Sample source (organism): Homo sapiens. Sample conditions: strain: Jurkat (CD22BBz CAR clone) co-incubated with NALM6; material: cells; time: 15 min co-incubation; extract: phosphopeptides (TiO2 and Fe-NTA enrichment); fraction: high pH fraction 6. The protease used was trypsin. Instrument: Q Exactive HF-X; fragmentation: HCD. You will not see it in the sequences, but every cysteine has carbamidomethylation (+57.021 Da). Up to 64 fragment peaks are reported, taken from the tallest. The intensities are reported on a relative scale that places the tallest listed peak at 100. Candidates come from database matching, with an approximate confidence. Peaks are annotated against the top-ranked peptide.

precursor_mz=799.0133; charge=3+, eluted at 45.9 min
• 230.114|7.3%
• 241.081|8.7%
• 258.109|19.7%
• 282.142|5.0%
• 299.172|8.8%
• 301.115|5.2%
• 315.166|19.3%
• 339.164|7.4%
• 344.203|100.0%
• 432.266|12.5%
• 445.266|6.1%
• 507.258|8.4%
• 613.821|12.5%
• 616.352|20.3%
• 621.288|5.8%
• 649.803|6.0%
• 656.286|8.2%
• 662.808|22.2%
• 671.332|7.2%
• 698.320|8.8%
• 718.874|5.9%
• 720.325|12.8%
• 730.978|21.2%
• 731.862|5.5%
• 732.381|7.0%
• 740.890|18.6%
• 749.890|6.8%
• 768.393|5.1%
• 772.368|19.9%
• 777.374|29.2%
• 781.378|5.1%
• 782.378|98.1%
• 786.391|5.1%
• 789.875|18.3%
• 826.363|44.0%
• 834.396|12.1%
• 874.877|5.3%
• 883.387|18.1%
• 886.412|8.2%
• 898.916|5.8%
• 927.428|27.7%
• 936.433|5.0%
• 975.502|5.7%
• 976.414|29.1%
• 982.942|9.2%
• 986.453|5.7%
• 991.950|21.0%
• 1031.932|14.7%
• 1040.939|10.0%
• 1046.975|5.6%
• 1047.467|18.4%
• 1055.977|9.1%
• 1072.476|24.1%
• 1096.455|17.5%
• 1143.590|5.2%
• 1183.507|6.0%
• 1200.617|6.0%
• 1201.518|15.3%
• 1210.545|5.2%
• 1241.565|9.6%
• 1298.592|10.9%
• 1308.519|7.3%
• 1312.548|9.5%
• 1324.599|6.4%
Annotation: 230.114 = int QE-CO, 258.109 = int QE, 301.115 = int GEN, 315.166 = b3, 344.203 = y2, 613.821 = y11-H3PO4^2, 662.808 = y11^2, 671.332 = y12-H3PO4^2, 720.325 = y12^2, 777.374 = y14-H3PO4^2, 782.378 = y6, 826.363 = y14^2, 834.396 = y15-H3PO4^2, 874.877 = y15-NH3^2, 883.387 = y15^2, 898.916 = y16-H3PO4^2, 927.428 = y17-H3PO4^2, 976.414 = y17^2, 991.950 = y18-H3PO4^2, 1031.932 = y18-H2O^2, 1040.939 = y18^2, 1055.977 = y19-H3PO4^2, 1096.455 = y19-NH3^2, 1324.599 = y11
Sequence: SVQEGENPDDGVR(+6)GS(ph)PPEDYR(+6)
Certainty: secure, 99%
Runners-up: none in contention
Modifications: a heavy SILAC label on R13, phosphorylation on S15 and a heavy SILAC label on R21 | Elemental formula: C82[13C]12H144N29O42P | Theoretical neutral mass: 2394.0164 Da | Mass error: +0.7 ppm | Cleavages seen: 8 of 20 | Protein: RNA-binding protein 34 (RBM34, P42696) | Neutral mass: 2394.018 Da | Order not shown by the fragments: S1-Q3, G5-E6, P8-D9, G11-S15, P16-D19, Y20-R21